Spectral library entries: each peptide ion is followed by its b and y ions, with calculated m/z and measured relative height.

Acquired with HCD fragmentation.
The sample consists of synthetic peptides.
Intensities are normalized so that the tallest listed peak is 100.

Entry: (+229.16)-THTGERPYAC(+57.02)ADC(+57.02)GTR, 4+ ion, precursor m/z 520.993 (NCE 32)
175.119 [14.0] y1;
234.642 [25.0] b2 2+;
247.113 [11.0] y4 2+;
276.167 [8.0] y2;
285.166 [16.0] b3 2+;
304.626 [6.0] y5 2+;
313.677 [3.0] b4 2+;
331.218 [14.0] b1;
333.188 [48.0] y3;
340.145 [3.0] y6 2+;
378.198 [2.0] b5 2+;
391.207 [6.0] b8 3+;
414.886 [17.0] b9 3+;
420.160 [7.0] y7 2+;
456.248 [11.0] b6 2+;
468.277 [32.0] b2;
491.908 [3.0] b11 3+;
493.219 [100.0] y4;
530.251 [17.0] b12 3+;
586.307 [23.0] b8 2+;
608.246 [75.0] y5;
621.825 [80.0] b9 2+;
663.788 [4.0] y11 2+;
679.283 [51.0] y6;
701.840 [45.0] b10 2+;
728.309 [8.0] y12 2+;
737.359 [13.0] b11 2+;
756.820 [53.0] y13 2+;
794.872 [28.0] b12 2+;
807.343 [35.0] y14 2+;
839.313 [16.0] y7;
903.398 [2.0] b14 2+;
1170.467 [4.0] y10

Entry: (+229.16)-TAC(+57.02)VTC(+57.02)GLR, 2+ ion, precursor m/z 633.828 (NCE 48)
175.119 [100.0] y1;
288.203 [7.0] y2;
331.218 [35.0] b1;
345.224 [15.0] y3;
402.255 [41.0] b2;
505.255 [9.0] y4;
562.286 [80.0] b3;
606.303 [8.0] y5;
661.354 [21.0] b4;
705.371 [6.0] y6;
762.402 [10.0] b5;
865.402 [4.0] y7;
922.432 [3.0] b6;
936.439 [7.0] y8;
979.454 [3.0] b7

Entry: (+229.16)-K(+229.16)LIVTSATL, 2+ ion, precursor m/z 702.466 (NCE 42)
132.102 [13.0] y1;
233.150 [37.0] y2;
456.836 [100.0] b4 2+;
507.360 [96.3] b5 2+;
550.876 [68.5] b6 2+;
586.394 [14.8] b7 2+;
587.428 [29.6] b1;
636.918 [1.9] b8 2+;
700.512 [22.2] b2;
813.596 [20.4] b3;
912.665 [11.1] b4;
1013.712 [5.6] b5;
1100.744 [3.7] b6

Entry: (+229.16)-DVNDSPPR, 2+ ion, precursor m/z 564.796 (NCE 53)
175.119 [49.0] y1;
272.172 [24.0] y2;
345.197 [100.0] b1;
369.224 [28.0] y3;
444.266 [32.0] b2;
456.257 [63.0] y4;
558.308 [37.0] b3;
673.335 [71.0] b4;
760.367 [8.0] b5;
784.395 [3.0] y7

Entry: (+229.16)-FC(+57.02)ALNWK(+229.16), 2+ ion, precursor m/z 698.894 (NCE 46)
376.276 [55.0] y1;
377.239 [56.0] b1;
537.269 [100.0] b2;
562.355 [33.0] y2;
608.306 [65.0] b3;
676.398 [19.0] y3;
721.390 [27.0] b4;
789.482 [6.0] y4;
835.433 [22.0] b5;
860.519 [3.0] y5;
1020.550 [3.0] y6

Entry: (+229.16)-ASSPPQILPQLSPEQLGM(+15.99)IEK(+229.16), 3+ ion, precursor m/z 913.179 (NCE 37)
301.207 [8.0] b1;
376.276 [47.0] y1;
388.239 [13.0] b2;
475.271 [58.0] b3;
505.318 [29.0] y2;
532.305 [2.0] y7 2+;
572.324 [5.0] b4;
618.402 [19.0] y3;
645.352 [9.0] y9 2+;
669.377 [3.0] b5;
688.868 [2.0] y10 2+;
765.438 [6.0] y4;
797.435 [100.0] b6;
822.459 [24.0] y5;
857.966 [3.0] y13 2+;
910.520 [73.0] b7;
935.543 [11.0] y6;
1023.604 [80.0] b8;
1063.602 [5.0] y7;
1248.715 [4.0] b10;
1289.697 [19.0] y9;
1361.799 [3.0] b11;
1376.729 [7.0] y10;
1448.831 [4.0] b12;
1489.813 [3.0] y11;
1714.925 [3.0] y13

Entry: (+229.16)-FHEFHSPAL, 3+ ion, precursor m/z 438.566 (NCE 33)
132.102 [46.0] y1;
203.139 [5.0] y2;
257.652 [8.0] b2 2+;
300.192 [9.0] y3;
322.174 [10.0] b3 2+;
377.239 [14.0] b1;
387.224 [3.0] y4;
395.708 [9.0] b4 2+;
464.237 [64.0] b5 2+;
507.753 [100.0] b6 2+;
514.298 [18.0] b2;
556.280 [21.0] b7 2+;
643.340 [36.0] b3;
790.409 [48.0] b4;
927.467 [4.0] b5